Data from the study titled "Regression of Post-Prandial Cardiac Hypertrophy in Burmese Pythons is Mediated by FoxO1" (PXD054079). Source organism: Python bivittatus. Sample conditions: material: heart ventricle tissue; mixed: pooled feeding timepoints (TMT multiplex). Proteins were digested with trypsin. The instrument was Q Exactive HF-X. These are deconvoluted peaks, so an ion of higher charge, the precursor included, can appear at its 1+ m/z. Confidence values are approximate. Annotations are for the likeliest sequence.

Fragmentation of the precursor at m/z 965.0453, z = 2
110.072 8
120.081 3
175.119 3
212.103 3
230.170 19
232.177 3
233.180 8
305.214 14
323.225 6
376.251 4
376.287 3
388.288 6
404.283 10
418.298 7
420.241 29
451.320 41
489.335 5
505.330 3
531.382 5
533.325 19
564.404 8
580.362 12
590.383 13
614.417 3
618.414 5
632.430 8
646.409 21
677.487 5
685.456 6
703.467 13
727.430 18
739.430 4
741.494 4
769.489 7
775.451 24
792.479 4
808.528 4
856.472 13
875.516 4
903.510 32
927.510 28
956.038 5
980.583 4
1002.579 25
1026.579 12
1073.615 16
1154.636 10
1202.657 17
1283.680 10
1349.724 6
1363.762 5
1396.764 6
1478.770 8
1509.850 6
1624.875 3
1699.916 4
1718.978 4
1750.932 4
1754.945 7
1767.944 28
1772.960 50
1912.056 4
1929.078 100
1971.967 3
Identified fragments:
  451.32 y1
  580.36 y2
  727.43 y3
  856.47 y4
  927.51 y5
  1026.58 y6
  1154.64 y7
  1283.68 y8
  1396.76 y9
  1509.85 y10
  420.24 b1
  533.33 b2
  646.41 b3
  775.45 b4
  903.51 b5
  1002.58 b6
  1073.62 b7
  1202.66 b8
  1349.72 b9
  1478.77 b10
  505.33 a2
  618.41 a3
  875.52 a5
  956.04 precursor-H2O(2+)
  1929.08 precursor
  120.08 imm F
  305.21 cleaved tag
Leading candidate: (+304.21)-DLLEQVAEFEK(+304.21) - 0.99
Molecular formula: C75[13C]14H143N15[15N]4O27
Error: +0.4 ppm
Explained intensity: 63%
Cleavages seen: 10 of 10
From protein: Leucine zipper transcription factor-like protein 1 (LZTFL1, A0A9F2R786)
Species: Python bivittatus
Neutral mass: 1928.076 Da